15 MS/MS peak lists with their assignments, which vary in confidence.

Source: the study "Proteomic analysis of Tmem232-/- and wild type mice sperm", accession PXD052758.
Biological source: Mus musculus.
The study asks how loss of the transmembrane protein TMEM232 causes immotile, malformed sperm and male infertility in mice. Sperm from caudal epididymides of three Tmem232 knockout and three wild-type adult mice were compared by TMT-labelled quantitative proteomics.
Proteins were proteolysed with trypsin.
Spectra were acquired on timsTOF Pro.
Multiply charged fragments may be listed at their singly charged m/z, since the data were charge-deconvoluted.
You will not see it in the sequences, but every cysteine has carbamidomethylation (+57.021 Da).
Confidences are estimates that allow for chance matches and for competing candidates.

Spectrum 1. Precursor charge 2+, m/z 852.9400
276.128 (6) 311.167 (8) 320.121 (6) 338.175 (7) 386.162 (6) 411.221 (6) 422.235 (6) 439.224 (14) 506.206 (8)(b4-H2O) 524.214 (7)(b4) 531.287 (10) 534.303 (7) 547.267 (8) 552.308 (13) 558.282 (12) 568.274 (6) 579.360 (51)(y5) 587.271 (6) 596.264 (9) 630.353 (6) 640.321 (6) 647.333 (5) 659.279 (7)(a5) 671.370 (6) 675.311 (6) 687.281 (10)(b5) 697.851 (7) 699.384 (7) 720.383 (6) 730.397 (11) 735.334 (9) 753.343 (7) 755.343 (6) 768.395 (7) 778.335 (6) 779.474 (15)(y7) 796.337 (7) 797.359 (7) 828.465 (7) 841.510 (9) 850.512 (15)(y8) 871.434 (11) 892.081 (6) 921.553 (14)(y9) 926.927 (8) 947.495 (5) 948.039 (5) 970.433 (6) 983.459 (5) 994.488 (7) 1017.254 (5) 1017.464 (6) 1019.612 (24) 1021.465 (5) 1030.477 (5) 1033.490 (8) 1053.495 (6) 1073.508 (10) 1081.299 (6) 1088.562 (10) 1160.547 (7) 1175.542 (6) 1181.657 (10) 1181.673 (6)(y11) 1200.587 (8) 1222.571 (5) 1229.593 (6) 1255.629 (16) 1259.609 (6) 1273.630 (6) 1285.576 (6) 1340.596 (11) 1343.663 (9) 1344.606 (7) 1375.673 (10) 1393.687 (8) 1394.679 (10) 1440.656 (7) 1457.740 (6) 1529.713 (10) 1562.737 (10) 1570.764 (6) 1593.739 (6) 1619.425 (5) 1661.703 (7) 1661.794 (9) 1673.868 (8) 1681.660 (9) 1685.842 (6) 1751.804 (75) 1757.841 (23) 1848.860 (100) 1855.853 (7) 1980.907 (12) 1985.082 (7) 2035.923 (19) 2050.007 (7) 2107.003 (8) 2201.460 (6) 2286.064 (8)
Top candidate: LYSCYPAASLPPLPR 90%
Intensity explained: 13%; Backbone bonds with an ion: 6 of 14; Protein: HCLS1-binding protein 3 (Hs1bp3, Q3TC93); Location: 81-95

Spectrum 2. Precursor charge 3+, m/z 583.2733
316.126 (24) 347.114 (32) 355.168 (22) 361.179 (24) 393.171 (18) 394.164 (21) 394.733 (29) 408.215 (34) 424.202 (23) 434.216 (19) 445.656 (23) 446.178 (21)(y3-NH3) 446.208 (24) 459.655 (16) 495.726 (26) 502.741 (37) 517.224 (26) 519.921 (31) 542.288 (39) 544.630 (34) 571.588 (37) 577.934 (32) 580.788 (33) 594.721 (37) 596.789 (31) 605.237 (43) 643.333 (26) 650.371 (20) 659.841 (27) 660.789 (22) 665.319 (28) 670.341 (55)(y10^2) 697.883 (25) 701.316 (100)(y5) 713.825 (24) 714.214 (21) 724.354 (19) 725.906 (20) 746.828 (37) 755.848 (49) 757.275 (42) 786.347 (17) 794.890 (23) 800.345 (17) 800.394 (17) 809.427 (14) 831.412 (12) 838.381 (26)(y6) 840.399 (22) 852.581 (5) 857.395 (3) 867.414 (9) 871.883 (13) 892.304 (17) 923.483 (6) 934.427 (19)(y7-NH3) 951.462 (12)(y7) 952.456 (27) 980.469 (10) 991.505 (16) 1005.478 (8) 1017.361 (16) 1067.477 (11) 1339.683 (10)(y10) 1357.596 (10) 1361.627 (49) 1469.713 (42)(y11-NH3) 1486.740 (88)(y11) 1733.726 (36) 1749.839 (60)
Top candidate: CTFFQILHHTCQR 90%
Intensity explained: 20%; Backbone bonds with an ion: 5 of 12; Protein: Syntaxin-binding protein 6 (Stxbp6, Q8R3T5); Location: 120-132

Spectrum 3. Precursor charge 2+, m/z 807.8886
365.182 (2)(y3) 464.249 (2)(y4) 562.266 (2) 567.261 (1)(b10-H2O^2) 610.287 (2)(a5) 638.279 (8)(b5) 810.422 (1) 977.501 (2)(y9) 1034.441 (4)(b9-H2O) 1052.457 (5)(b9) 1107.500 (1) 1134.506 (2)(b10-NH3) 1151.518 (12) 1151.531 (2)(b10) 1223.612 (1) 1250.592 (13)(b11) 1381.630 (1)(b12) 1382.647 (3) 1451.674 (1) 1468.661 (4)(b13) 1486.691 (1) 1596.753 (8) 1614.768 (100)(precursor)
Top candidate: RSCPHPSETVVMSK 90%
Intensity explained: 82%; Backbone bonds with an ion: 6 of 13; Protein: Epididymal secretory glutathione peroxidase (Gpx5, P21765); Location: 154-167

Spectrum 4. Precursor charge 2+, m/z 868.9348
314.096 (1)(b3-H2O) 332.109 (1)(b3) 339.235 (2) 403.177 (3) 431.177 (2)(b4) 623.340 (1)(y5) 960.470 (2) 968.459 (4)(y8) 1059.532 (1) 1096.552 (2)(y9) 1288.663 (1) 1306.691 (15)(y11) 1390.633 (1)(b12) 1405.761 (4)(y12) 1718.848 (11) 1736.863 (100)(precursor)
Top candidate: ESDVPLKSEEFEVTK 90%
Intensity explained: 87%; Backbone bonds with an ion: 6 of 14; Protein: Myeloid-derived growth factor (Mydgf, Q9CPT4); Location: 124-138

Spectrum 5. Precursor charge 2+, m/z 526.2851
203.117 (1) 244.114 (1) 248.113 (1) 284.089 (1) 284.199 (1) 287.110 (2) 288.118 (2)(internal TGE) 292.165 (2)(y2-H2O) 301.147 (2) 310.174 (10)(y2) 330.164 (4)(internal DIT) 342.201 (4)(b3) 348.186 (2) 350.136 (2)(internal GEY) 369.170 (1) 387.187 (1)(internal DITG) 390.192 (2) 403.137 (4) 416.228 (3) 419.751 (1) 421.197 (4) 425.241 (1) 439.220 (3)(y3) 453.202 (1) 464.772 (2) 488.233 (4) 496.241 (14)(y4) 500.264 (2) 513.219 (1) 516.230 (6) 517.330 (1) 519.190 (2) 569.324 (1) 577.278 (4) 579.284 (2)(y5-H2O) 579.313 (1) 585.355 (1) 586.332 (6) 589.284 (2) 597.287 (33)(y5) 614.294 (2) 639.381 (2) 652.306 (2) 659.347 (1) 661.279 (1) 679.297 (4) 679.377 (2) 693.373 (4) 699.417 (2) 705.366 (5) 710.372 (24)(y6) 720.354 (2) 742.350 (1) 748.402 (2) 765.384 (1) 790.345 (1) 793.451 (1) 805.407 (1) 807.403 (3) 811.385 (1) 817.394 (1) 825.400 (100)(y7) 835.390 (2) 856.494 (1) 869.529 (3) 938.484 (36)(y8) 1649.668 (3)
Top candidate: LLDITGEYK 99%
Intensity explained: 68%; Backbone bonds with an ion: 7 of 8; Protein: Monocarboxylate transporter 2 (Slc16a7, O70451); Location: 395-403

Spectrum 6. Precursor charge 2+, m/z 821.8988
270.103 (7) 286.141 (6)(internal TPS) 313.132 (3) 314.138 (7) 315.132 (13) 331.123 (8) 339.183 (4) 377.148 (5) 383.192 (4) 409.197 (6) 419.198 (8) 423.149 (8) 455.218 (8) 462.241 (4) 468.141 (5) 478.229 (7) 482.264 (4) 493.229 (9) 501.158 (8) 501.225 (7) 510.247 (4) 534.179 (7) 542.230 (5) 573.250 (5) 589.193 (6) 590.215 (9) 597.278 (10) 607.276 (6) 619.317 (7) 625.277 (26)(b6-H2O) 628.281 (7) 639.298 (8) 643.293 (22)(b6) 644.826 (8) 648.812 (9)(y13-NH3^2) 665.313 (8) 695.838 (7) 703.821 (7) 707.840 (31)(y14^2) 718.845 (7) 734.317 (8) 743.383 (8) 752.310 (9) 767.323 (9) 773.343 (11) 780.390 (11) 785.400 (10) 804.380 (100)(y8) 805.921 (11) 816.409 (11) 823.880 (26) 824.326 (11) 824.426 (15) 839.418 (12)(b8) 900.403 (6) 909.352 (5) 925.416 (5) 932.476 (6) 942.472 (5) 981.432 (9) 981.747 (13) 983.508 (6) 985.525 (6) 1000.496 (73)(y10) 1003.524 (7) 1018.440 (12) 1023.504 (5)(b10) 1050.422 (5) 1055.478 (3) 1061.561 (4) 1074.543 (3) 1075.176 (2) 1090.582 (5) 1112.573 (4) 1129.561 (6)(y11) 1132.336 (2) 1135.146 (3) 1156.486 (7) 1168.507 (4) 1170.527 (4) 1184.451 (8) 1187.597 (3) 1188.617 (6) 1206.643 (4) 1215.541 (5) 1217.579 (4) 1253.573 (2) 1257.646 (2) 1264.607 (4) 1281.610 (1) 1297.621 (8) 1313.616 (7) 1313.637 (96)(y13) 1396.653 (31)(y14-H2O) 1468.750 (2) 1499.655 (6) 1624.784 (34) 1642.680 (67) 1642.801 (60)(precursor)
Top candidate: LDTPSEPVPSSSSSPR 90%
Intensity explained: 42%; Backbone bonds with an ion: 6 of 15; Protein: Sperm-associated antigen 8 (Spag8, Q3V0Q6); Location: 24-39

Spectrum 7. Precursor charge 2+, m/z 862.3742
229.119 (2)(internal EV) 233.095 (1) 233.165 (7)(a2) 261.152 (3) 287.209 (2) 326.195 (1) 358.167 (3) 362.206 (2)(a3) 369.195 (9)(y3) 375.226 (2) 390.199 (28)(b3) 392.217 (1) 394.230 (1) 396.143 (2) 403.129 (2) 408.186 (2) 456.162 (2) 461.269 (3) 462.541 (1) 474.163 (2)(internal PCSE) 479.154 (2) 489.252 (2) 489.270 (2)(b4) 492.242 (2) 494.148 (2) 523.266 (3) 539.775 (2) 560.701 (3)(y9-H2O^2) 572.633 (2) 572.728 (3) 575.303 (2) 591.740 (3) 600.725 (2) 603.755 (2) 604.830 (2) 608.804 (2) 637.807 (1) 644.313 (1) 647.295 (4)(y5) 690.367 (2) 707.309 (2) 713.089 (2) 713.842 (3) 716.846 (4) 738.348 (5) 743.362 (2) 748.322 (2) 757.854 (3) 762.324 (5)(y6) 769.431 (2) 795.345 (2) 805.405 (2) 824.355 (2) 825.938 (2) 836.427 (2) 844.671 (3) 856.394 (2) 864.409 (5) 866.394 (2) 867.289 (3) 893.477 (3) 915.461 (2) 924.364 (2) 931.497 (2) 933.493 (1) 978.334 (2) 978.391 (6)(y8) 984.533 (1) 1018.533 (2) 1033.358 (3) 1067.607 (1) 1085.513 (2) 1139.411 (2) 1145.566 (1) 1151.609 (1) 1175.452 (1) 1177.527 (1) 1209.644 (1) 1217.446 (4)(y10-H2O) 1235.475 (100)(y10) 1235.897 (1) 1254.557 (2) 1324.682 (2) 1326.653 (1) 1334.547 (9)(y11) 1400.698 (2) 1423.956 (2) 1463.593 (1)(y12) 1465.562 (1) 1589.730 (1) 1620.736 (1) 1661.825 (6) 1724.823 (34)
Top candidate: FIEVPCSEDYDGHR 99%
Intensity explained: 49%; Backbone bonds with an ion: 7 of 13; Protein: 2-oxoglutarate and iron-dependent oxygenase domain-containing protein 3 (Ogfod3, Q9D136); Location: 81-94

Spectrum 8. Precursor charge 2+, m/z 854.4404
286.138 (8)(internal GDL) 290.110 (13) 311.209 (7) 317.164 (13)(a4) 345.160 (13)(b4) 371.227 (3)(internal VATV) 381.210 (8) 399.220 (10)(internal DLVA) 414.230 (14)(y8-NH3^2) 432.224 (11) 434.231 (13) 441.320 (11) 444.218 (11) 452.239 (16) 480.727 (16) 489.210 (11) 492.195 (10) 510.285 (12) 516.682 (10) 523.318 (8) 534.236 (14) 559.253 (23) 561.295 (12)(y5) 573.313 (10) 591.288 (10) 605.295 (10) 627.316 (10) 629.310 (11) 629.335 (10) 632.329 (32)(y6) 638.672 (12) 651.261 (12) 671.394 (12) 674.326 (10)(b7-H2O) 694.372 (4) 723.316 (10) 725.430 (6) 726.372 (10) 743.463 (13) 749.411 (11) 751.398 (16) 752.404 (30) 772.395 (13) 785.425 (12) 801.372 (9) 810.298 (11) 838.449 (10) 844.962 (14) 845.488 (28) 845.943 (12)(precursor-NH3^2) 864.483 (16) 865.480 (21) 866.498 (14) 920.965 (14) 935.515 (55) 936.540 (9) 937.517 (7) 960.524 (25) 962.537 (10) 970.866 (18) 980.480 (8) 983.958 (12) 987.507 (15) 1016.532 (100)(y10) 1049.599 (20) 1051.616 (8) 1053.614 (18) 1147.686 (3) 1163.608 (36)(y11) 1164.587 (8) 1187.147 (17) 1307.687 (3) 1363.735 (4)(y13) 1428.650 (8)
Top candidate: AAAMSLFGDLVATVADR 90%
Intensity explained: 25%; Backbone bonds with an ion: 5 of 16; Protein: Maestro heat-like repeat family member 5 (Mroh5, A0A571BEG0); Location: 1115-1131

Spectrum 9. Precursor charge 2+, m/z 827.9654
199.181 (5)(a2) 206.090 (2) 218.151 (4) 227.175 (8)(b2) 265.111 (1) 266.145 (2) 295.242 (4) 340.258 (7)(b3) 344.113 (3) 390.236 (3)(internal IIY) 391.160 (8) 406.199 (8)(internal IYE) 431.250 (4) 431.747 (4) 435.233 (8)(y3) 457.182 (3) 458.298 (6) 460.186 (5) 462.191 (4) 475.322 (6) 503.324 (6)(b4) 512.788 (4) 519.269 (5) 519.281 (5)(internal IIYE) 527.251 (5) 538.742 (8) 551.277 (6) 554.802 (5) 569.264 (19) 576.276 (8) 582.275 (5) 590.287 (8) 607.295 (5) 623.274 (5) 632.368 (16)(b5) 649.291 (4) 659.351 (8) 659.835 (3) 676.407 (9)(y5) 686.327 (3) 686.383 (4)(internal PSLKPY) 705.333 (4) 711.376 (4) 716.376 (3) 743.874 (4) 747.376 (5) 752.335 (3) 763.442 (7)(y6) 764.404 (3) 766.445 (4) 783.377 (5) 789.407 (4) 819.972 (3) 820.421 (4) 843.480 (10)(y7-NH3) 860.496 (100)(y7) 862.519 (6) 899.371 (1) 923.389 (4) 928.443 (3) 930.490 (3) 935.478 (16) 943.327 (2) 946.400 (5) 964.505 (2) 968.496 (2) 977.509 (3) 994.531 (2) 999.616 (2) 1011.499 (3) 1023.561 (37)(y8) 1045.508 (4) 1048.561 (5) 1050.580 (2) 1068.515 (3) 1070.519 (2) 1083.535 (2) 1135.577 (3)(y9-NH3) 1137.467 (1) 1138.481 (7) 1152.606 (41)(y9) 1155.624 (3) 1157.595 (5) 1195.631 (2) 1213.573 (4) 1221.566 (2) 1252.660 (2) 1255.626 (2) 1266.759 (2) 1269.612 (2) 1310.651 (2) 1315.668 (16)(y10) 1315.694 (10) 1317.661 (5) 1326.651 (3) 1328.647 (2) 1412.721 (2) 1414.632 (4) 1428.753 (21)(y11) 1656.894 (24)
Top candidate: IIIYEYPSLKPYR 99%
Intensity explained: 47%; Backbone bonds with an ion: 8 of 12; Protein: Cilia- and flagella-associated protein 44 (Cfap44, E9Q5M6); Location: 197-209

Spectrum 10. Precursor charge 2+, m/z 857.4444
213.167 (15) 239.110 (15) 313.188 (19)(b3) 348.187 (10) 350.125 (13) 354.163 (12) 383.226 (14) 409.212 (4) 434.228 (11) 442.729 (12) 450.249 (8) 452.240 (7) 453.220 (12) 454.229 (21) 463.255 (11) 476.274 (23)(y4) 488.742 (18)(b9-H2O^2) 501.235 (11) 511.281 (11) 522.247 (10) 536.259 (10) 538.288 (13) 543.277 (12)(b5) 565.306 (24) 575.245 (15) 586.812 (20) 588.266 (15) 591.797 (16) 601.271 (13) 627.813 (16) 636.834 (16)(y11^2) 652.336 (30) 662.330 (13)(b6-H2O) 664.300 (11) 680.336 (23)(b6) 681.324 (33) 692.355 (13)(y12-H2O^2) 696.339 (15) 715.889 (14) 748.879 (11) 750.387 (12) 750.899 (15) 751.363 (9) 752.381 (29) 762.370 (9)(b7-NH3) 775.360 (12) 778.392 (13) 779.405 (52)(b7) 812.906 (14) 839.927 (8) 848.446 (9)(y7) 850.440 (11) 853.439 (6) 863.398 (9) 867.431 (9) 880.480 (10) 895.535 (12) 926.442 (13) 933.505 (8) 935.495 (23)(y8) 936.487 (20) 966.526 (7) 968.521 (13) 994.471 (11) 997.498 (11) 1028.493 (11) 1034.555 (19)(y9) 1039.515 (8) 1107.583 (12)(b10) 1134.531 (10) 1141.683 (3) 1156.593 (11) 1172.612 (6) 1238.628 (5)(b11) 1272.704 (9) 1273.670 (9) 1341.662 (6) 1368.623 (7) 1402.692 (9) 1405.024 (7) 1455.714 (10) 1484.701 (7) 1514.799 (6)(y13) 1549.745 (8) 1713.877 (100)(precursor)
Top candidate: AQLETHVSQLMESLK 99%
Intensity explained: 31%; Backbone bonds with an ion: 9 of 14; Protein: Golgin subfamily A member 2 (Golga2, Q921M4); Location: 373-387

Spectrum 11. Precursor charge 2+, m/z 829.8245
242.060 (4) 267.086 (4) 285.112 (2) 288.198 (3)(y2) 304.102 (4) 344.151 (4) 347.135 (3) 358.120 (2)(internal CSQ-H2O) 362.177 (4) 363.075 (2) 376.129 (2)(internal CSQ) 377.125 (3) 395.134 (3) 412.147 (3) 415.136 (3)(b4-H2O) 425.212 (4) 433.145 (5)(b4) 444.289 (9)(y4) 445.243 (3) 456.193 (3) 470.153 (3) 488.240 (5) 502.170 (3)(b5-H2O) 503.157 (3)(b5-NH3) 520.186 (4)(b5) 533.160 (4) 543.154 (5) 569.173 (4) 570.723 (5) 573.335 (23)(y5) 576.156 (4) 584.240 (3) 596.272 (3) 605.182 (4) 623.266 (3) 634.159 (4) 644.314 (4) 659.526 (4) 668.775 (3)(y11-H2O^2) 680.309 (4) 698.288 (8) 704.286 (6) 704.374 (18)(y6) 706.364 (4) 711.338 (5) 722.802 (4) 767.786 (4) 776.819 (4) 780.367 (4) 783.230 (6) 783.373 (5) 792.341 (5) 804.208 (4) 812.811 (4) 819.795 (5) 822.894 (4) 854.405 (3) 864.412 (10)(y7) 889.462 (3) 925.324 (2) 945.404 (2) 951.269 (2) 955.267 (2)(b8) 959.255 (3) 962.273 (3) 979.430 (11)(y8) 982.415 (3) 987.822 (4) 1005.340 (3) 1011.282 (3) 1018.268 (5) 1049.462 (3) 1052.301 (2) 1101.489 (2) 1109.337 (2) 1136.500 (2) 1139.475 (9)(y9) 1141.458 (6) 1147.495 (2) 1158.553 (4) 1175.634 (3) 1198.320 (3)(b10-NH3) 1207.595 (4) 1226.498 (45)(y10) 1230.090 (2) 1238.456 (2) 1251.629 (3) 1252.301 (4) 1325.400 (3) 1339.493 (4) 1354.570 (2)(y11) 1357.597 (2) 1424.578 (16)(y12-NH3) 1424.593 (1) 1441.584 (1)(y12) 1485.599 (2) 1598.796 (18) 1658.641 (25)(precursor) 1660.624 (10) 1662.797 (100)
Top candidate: GCSQSCDCMEGVIR 99%
Intensity explained: 34%; Backbone bonds with an ion: 10 of 13

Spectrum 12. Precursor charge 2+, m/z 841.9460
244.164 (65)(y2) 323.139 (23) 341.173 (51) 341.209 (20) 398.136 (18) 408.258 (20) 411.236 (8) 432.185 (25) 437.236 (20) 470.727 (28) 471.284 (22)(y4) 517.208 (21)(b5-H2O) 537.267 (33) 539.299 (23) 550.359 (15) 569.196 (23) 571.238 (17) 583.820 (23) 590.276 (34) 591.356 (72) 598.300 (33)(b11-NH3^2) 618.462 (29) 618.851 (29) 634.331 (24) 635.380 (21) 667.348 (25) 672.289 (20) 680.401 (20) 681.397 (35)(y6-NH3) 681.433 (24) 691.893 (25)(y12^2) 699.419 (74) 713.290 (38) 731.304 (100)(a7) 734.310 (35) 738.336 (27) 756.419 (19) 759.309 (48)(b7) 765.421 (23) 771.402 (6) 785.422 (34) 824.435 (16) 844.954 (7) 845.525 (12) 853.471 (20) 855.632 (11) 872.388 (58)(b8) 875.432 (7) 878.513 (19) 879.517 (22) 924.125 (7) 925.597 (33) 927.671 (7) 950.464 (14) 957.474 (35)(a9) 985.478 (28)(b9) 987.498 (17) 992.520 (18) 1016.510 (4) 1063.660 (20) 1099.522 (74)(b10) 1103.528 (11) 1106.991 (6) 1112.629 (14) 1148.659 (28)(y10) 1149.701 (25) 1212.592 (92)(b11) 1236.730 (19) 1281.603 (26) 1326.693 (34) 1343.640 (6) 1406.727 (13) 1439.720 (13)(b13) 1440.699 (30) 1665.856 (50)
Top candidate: GDQFSSHLINLLNPK 99%
Intensity explained: 33%; Backbone bonds with an ion: 8 of 14; Protein: Phospholipase A-2-activating protein (Plaa, P27612); Location: 635-649

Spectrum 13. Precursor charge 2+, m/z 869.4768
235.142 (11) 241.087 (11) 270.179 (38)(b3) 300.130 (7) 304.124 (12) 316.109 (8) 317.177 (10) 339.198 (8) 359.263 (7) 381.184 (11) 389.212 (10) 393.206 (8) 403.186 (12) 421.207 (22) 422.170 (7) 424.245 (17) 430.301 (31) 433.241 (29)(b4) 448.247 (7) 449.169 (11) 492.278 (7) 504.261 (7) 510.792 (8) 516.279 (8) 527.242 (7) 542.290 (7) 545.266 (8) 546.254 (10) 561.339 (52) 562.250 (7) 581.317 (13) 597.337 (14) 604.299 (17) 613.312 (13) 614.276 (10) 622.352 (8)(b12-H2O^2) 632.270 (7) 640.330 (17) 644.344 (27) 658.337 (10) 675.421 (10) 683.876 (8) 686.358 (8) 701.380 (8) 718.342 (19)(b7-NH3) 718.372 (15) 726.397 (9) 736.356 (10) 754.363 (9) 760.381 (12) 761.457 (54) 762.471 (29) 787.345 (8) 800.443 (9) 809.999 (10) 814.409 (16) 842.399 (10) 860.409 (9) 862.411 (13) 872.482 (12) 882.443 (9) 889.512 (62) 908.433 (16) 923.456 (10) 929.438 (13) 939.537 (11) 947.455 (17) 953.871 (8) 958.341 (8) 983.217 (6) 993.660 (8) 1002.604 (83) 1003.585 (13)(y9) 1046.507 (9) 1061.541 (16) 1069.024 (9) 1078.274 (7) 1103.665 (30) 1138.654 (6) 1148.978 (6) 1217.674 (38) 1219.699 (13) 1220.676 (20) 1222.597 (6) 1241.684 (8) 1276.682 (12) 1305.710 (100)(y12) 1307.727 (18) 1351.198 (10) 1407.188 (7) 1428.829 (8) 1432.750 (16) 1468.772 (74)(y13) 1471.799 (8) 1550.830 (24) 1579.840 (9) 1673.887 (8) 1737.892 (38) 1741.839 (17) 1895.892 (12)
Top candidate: LGVYNTSKTALLGLCK 60% / anything else 40%

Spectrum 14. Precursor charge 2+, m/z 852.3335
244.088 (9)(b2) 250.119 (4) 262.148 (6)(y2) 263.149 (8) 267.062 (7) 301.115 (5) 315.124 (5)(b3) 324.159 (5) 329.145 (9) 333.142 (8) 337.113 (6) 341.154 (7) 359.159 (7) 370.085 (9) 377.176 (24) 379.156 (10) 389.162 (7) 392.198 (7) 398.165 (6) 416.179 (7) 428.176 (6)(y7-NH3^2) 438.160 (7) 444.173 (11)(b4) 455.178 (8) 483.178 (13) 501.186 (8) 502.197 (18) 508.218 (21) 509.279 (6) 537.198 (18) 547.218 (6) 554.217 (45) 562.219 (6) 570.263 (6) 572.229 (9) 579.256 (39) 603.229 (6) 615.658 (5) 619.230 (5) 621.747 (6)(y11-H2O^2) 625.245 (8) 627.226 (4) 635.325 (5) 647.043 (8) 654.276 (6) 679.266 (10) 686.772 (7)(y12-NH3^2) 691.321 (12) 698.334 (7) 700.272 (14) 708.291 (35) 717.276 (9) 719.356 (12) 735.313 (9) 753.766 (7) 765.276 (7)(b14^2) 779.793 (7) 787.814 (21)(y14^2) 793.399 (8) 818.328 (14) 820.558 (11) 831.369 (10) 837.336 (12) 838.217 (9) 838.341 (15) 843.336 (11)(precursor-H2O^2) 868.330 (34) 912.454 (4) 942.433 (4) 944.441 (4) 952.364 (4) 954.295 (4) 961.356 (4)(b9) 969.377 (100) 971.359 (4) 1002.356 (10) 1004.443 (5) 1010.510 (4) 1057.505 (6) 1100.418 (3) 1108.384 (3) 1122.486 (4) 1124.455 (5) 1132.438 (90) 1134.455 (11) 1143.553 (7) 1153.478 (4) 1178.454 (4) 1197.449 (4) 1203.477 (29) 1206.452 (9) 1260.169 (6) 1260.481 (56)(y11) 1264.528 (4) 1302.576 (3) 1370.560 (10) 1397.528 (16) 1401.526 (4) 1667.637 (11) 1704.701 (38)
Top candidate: ENAEDSDAETQDHSR 90%
Intensity explained: 12%; Backbone bonds with an ion: 7 of 14; Protein: Oxysterol-binding protein-related protein 5 (Osbpl5, Q9ER64); Location: 306-320

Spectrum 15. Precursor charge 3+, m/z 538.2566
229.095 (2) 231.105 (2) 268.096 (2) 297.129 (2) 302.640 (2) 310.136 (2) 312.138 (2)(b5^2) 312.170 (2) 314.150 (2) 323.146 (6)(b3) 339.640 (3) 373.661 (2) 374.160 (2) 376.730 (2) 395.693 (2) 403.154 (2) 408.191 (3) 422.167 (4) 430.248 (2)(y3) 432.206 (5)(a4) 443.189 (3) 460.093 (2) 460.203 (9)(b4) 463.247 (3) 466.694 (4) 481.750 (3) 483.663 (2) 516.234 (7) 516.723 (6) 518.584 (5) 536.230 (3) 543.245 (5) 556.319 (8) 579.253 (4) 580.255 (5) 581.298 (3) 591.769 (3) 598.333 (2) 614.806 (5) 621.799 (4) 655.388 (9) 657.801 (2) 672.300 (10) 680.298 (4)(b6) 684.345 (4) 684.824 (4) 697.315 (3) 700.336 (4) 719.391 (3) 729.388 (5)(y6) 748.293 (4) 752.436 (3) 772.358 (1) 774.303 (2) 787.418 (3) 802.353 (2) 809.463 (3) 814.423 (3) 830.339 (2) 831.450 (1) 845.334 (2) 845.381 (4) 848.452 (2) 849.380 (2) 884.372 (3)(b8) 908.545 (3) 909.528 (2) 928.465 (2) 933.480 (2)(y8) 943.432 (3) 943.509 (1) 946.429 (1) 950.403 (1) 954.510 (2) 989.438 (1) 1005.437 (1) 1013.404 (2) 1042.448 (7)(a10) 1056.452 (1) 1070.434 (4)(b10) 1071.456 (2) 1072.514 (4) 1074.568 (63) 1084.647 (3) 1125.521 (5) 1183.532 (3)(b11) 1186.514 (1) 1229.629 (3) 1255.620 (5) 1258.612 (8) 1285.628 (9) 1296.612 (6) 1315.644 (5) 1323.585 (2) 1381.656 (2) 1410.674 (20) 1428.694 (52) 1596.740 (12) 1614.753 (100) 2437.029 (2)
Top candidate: GHQHYGFGGEIWPK 90%
Intensity explained: 9%; Backbone bonds with an ion: 7 of 13; Protein: Sperm-associated microtubule inner protein 4 (Spmip4, Q9D5Y0); Location: 91-104